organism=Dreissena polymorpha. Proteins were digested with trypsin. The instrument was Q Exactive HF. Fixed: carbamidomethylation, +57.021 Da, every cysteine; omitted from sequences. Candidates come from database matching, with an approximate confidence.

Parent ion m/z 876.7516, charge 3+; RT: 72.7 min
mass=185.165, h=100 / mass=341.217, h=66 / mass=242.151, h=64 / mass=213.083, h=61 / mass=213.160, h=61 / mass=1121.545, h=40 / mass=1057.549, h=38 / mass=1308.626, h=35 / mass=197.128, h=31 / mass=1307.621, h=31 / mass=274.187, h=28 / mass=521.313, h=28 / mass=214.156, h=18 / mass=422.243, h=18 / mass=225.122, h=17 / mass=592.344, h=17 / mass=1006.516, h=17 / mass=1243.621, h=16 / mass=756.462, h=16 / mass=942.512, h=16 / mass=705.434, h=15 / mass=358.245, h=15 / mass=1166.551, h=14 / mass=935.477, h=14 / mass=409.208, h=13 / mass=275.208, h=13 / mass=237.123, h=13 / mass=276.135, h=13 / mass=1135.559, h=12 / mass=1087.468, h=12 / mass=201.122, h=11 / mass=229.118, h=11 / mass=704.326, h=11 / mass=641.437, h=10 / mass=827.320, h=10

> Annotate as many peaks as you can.
y2	275.208
y3	422.243
y4	521.313
y5	592.344
y6	705.434
y8	935.477
y9	1006.516
y10	1121.545
y11	1307.621
b2	213.160
b3	341.217
y3-CH4SO	358.245
y7-CH4SO	756.462
y10-CH4SO	1057.549
y11-CH4SO	1243.621
a2	185.165
internal-DL-CO	201.122
internal-LQ-CO	214.156
internal-DL	229.118
internal-LQ	242.151
internal-M[Oxidation]K	276.135
y11 isotope	1308.626

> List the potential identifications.
VLQLTTYDEEEWDADDLAVM[Oxidation]KK, 99%